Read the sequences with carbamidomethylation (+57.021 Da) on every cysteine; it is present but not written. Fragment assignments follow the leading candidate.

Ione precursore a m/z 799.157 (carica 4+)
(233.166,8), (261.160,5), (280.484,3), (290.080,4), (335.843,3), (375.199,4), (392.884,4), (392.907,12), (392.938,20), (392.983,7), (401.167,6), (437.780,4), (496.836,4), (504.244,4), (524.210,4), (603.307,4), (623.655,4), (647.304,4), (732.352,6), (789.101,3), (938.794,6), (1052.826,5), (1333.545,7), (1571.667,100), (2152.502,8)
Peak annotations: 375.199 [y4], 504.244 [y5], 603.307 [y6], 732.352 [y7], 261.160 [b2], 647.304 [b6], 233.166 [a2]
Suggested sequence: IFVDDGLLSLVVLDKGPDYLECEVENGGK [60%]
Measured neutral mass: 3192.599 Da

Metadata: Sample from Schistosoma mansoni. The sample: material: esophageal fragment; time: adult, 45 days after mouse infection. Protein digestion was performed with trypsin.